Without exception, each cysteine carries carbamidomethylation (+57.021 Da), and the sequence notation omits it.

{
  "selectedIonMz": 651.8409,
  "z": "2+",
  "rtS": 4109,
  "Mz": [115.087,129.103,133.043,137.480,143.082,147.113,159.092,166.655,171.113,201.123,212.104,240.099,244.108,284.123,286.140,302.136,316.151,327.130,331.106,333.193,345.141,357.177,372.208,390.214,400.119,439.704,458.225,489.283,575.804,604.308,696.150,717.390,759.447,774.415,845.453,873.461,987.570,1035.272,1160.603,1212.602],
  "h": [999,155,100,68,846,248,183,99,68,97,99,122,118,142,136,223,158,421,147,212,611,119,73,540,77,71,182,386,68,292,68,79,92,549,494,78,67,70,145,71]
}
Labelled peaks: 147.113 (y1), 333.193 (y2), 390.214 (y3), 489.283 (y4), 604.308 (y5), 717.390 (y6), 774.415 (y7), 845.453 (y8), 1160.603 (y11), 143.082 (b1), 345.141 (b3), 458.225 (b4), 129.103 (y1-H2O), 212.104 (b2-H2O), 327.130 (b3-H2O), 115.087 (a1), 171.113 (internal GL), 244.108 (internal GW), 286.140 (internal GLD), 316.151 (internal SDL), 357.177 (internal DLAG), 159.092 (imm(W))
Match: (carb)-VSDLAGLDVGWK
Reliability: 99%
PTMs: carbamylation on the N-terminus
Formula: C58H91N15O19
Calculated monoisotopic mass: 1301.6616 Da
Precursor mass error: +4.4 ppm
Matched intensity: 80%
Backbone bonds with an ion: 10 of 11
Protein match: Peroxisomal bifunctional enzyme (EHHADH, Q08426)
Residues: 521-532
Species: Homo sapiens
Observed mass: 1301.667 Da
Residues the ladder does not order: S2-D3

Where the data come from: organism=Homo sapiens. Conditions of this sample: clinical group: histologically normal; time: adult; material: kidney; extract: basic reversed-phase peptide fractionation; method: basic reversed-phase fractionation, LTQ Orbitrap Velos; fraction: 17. Proteins were digested with trypsin. Fragmentation was carried out by HCD.